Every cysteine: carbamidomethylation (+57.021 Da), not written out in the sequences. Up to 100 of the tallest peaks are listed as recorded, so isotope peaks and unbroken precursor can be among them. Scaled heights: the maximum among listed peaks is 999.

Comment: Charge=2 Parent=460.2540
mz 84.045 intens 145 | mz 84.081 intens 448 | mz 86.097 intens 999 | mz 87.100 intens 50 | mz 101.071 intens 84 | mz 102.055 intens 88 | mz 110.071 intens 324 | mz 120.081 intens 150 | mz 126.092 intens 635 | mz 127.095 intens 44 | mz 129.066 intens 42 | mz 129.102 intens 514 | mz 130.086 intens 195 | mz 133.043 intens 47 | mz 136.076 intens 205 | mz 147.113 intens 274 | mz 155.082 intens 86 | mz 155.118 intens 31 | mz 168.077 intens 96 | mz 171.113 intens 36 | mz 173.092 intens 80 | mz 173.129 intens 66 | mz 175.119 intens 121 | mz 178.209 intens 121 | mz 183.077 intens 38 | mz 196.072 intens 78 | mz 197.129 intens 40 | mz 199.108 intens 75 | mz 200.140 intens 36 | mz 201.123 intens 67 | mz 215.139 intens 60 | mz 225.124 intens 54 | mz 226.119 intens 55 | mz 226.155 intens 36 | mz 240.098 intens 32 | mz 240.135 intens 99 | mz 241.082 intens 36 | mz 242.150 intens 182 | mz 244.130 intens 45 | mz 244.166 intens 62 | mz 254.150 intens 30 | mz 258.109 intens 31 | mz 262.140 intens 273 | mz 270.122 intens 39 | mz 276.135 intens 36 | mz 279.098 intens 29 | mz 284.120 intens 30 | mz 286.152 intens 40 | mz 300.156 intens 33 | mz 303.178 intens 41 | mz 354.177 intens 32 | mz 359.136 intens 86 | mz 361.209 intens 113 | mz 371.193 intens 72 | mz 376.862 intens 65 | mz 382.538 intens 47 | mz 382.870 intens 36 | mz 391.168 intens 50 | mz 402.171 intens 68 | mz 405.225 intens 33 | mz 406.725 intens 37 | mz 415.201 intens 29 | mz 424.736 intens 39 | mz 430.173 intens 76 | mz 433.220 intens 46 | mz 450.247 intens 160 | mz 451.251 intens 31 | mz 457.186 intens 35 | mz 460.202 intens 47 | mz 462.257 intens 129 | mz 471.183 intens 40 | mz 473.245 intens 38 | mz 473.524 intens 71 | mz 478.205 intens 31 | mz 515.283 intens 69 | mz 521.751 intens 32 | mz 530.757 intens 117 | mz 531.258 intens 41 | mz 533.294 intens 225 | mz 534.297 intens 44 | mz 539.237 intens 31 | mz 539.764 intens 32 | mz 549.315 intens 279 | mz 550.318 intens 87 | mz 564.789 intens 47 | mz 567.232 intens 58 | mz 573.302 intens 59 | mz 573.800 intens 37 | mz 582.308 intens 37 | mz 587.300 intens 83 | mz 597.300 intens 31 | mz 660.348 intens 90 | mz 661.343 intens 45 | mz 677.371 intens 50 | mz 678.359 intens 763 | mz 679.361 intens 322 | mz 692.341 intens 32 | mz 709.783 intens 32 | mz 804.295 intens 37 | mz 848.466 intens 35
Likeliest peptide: [Acetyl]-AKEVFQR
Confidence: 99%
Next best: n/a
Modified residues: acetylation on the N-terminus
Precursor mass error: +1.2 ppm
Neutral mass: 918.493 Da
Fragment matches: 175.119 = y1, 303.178 = y2, 450.247 = y3, 549.315 = y4, 678.359 = y5, 242.150 = b2, 371.193 = b3, 286.152 = y2-NH3, 433.220 = y3-NH3, 660.348 = y5-H2O, 225.124 = b2-NH3, 84.045 = E-H2O immonium, 84.081 = K-NH3 immonium, 101.071 = Q immonium, 102.055 = E immonium, 120.081 = F immonium, 451.251 = y3 13C, 550.318 = y4 13C, 661.343 = y5-H2O 13C, 679.361 = y5 13C

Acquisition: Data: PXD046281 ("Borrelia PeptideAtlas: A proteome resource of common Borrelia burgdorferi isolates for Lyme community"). The sample was sourced from Borreliella burgdorferi. Recorded for this sample: run type: fraction series; strain: B31-5A4; extract: total proteome, high pH reversed-phase fractionation; fraction: fraction 14.